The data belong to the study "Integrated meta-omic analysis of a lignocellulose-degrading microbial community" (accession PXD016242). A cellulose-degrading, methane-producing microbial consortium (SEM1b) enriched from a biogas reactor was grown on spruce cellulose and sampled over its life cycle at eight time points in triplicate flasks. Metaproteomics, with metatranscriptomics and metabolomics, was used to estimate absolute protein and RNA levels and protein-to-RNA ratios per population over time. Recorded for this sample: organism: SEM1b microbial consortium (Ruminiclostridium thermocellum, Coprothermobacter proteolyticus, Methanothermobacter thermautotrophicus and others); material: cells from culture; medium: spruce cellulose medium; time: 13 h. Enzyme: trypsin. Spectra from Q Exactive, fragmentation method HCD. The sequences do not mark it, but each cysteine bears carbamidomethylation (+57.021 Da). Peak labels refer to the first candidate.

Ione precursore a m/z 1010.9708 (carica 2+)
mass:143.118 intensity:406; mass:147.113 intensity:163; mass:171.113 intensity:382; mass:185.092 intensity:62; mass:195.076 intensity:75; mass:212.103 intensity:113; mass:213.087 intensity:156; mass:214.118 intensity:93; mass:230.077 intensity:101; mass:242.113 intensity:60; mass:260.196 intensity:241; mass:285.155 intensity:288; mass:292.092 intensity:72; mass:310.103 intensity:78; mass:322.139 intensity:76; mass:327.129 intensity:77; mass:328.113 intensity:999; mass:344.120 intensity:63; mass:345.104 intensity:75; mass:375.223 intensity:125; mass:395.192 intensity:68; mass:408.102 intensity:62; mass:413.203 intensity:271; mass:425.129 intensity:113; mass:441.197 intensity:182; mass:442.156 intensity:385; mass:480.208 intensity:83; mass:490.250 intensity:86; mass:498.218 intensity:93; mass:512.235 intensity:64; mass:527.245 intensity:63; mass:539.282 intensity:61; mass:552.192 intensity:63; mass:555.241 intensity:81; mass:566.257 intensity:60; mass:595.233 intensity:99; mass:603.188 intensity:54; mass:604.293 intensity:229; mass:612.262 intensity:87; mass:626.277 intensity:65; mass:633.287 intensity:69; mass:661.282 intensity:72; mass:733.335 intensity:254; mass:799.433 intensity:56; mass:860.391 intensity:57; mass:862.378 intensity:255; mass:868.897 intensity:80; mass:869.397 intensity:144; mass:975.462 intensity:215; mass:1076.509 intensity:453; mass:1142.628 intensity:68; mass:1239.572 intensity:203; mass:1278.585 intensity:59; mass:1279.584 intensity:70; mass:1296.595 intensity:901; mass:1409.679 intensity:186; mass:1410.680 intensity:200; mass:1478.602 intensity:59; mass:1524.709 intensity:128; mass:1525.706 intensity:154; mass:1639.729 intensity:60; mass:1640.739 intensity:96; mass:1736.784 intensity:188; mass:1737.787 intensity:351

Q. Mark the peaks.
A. 147.113 y(1), 260.196 y(2), 375.223 y(3), 490.250 y(4), 604.293 y(5), 733.335 y(6), 862.378 y(7), 975.462 y(8), 1076.509 y(9), 1239.572 y(10), 1296.595 y(11), 1409.679 y(12), 1524.709 y(13), 1639.729 y(14), 1736.784 y(15), 868.897 y(15)^2, 171.113 b(2), 285.155 b(3), 612.262 b(6), 1278.585 y(11)-H2O, 480.208 b(5)-NH3, 595.233 b(6)-NH3, 143.118 a(2), 185.092 int PD-CO, 212.103 int NP, 213.087 int PD, 214.118 int VN, 230.077 int ND, 322.139 int GYT, 327.129 int NPD, 328.113 int PDD, 345.104 int NDD, 441.197 int PDDI, 442.156 int NPDD, 498.218 int PDDIG, 661.282 int PDDIGY, 869.397 y(15)^2 M+1, 1279.584 y(11)-H2O M+1, 1410.680 y(12) M+1, 1525.706 y(13) M+1, 1640.739 y(14) M+1, 1737.787 y(15) M+1

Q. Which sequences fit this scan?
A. AVNPDDIGYTLEENDDIK (99%)

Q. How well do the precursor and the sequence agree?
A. The calculated m/z is 1010.9709, so the error is -0.1 ppm.

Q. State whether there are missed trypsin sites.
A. No, none.

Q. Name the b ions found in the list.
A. b2, b3 and b6.